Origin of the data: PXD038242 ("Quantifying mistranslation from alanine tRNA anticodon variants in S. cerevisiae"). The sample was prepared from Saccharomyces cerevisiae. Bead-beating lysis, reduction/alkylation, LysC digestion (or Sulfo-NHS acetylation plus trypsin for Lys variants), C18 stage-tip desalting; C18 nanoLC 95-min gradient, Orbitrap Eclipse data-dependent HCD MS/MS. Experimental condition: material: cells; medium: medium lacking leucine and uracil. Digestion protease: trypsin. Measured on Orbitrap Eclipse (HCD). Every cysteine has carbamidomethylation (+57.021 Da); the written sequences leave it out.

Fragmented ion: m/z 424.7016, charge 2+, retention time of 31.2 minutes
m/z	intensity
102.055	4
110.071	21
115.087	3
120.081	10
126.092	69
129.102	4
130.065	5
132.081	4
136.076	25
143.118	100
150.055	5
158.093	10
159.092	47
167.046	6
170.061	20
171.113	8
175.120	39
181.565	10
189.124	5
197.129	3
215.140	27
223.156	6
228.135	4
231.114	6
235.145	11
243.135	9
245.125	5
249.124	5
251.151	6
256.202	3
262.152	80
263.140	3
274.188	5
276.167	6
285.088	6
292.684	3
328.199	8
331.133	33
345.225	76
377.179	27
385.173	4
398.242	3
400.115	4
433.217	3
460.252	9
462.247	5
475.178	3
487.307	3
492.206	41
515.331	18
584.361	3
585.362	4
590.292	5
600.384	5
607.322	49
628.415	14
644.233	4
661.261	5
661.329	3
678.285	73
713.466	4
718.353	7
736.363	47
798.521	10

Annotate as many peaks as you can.
- y1 +R, 175.120
- y2 +S, 262.152
- y3 +D, 377.179
- y4 +D, 492.206
- y5 +W, 678.285
- b2 +GI, 171.113
- y1-NH3, 158.093
- y2-NH3, 245.125
- y4-NH3, 475.178
- y5-NH3, 661.261
- y5-NH3(2+), 331.133
- a2, 143.118
- immonium W, 159.092

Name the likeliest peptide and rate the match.
GIWDDSR
Probability correct: 99%
Close rivals: none found

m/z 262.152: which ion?
You are looking at y2 at m/z 262.152, which corresponds to the last 2 residues (SR), charge 1+.

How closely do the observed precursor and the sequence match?
By calculation the m/z is 424.6985, which means an error of +7.3 ppm.